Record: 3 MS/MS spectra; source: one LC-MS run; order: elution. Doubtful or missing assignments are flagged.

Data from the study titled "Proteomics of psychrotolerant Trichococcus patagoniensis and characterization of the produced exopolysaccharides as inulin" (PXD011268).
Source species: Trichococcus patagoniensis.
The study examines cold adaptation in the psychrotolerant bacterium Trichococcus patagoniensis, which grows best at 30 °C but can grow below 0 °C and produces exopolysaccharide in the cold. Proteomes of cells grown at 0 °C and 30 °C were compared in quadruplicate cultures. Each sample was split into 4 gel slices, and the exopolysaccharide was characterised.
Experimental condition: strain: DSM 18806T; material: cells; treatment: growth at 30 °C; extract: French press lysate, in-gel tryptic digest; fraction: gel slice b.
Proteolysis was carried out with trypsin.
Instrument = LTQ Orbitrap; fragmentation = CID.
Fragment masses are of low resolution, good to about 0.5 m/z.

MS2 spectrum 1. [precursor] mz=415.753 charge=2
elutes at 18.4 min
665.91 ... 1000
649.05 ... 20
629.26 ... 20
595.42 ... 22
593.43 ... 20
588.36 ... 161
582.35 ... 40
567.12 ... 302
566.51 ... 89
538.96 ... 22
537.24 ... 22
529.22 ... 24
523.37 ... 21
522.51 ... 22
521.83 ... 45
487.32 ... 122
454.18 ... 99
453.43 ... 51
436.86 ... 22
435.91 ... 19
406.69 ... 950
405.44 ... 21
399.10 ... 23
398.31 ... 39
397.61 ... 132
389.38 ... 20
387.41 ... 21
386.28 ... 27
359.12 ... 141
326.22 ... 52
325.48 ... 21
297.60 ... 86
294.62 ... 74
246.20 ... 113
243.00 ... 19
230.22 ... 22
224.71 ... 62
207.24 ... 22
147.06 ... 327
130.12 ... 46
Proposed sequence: EITQIVK [0.85]
Peak labels:
147.06: y1
246.20: y2
359.12: y3
487.32: y4
588.36: y5
130.12: y1-NH3
326.22: b3-H2O
454.18: b4-H2O
406.69: prec-H2O^2

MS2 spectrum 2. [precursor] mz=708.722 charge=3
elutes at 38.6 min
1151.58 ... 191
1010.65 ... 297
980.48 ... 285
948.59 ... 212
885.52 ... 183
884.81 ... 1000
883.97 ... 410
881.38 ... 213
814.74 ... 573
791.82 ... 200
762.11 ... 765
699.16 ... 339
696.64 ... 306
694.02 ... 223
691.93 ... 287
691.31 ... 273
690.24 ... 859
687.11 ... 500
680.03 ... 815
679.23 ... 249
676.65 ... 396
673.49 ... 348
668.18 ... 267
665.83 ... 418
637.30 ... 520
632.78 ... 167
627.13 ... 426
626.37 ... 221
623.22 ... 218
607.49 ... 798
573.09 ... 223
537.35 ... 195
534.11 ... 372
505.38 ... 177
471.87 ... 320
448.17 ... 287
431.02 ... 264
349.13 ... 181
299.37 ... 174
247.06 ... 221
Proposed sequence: no confident match

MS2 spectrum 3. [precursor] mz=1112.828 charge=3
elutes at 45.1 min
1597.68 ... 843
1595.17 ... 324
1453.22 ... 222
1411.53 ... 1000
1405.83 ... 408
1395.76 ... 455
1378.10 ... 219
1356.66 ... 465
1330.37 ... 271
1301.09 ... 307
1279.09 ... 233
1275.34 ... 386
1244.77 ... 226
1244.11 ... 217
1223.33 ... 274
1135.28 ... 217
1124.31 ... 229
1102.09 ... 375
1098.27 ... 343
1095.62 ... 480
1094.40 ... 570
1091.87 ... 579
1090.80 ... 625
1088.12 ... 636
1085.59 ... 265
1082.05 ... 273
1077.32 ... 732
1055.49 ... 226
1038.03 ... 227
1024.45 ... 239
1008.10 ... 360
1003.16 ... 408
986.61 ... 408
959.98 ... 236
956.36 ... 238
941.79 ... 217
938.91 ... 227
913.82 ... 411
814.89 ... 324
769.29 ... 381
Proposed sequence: no reliable match